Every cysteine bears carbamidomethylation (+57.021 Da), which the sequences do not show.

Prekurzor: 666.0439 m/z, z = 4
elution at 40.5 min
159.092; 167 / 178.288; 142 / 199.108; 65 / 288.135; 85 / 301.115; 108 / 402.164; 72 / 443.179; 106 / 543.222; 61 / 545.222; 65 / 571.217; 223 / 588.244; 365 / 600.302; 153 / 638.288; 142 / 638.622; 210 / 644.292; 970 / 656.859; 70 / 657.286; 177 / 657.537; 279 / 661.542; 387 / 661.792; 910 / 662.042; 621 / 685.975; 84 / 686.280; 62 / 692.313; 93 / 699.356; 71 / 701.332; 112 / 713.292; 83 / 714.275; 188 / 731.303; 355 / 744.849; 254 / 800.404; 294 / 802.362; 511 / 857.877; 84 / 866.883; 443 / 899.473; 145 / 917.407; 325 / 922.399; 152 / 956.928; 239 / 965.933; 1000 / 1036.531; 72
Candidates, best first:
1. WTDNAE[Methyl]PTEDSSDYHVTTSQHAR, good
Mods: methylation on E6
Monoisotopic mass: 2660.1375 Da
Error: +3.4 ppm
Intensity explained: 85%
Backbone bonds with an ion: 13 of 22
Protein's organism: Escherichia coli
Stretches of unproven order: W1-T2, D3-A5, S12-D13, T18-R23
Explained peaks: 699.356 is y6 | 800.404 is y7 | 899.473 is y8 | 1036.531 is y9 | 600.302 is y10^2+ | 701.332 is y12^2+ | 744.849 is y13^2+ | 802.362 is y14^2+ | 866.883 is y15^2+ | 917.407 is y16^2+ | 965.933 is y17^2+ | 644.292 is y17^3+ | 288.135 is b2 | 588.244 is b5 | 731.303 is b6 | 857.877 is y15-H2O^2+ | 956.928 is y17-H2O^2+ | 571.217 is b5-NH3 | 713.292 is b6-H2O | 714.275 is b6-NH3 | 661.542 is precursor-H2O^4+ | 661.792 is precursor-NH3^4+ | 199.108 is int. PT | 301.115 is int. DNA | 402.164 is int. TDNA | 443.179 is int. PTED | 159.092 is imm W | 662.042 is precursor-NH3^4+ 13C

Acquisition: The biological material was derived from Escherichia coli. Proteolysis: trypsin. Spectra from Orbitrap Fusion Lumos, fragmentation method HCD.